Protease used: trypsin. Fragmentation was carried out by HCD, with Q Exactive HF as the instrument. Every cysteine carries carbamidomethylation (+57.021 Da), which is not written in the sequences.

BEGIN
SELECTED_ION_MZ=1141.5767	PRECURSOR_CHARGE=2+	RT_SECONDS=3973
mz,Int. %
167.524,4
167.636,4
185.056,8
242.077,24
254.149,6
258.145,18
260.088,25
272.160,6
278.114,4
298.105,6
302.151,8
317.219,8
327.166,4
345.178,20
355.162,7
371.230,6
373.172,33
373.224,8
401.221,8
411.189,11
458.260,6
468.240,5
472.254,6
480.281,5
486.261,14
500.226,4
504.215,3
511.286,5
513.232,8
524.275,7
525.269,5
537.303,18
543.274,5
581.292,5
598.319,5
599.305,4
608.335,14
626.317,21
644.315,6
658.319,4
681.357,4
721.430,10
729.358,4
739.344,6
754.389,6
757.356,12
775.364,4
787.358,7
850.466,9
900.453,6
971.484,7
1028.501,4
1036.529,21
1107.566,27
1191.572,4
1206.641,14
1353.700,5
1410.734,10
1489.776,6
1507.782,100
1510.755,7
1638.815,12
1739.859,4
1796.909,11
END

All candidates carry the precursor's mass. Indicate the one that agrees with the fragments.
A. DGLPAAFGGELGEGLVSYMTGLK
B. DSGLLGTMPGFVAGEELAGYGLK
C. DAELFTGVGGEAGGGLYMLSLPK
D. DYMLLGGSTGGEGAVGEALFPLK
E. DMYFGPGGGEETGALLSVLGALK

B

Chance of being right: 99%
Marked peaks:
* 317.219 = y3
* 480.281 = y4
* 537.303 = y5
* 608.335 = y6
* 721.430 = y7
* 850.466 = y8
* 1036.529 = y10
* 1107.566 = y11
* 1206.641 = y12
* 1353.700 = y13
* 1410.734 = y14
* 1507.782 = y15
* 754.389 = y15²⁺
* 1638.815 = y16
* 1739.859 = y17
* 1796.909 = y18
* 260.088 = b3
* 373.172 = b4
* 486.261 = b5
* 543.274 = b6
* 644.315 = b7
* 775.364 = b8
* 1489.776 = y15-H2O
* 185.056 = b2-H2O
* 242.077 = b3-H2O
* 355.162 = b4-H2O
* 468.240 = b5-H2O
* 525.269 = b6-H2O
* 626.317 = b7-H2O
* 757.356 = b8-H2O
* 345.178 = a4
* 458.260 = a5
* 254.149 = internal LGT-H2O
* 258.145 = internal SGL
* 272.160 = internal LGT
* 278.114 = internal GYG
* 302.151 = internal PGF
* 371.230 = internal SGLL
* 401.221 = internal PGFV
* 472.254 = internal PGFVA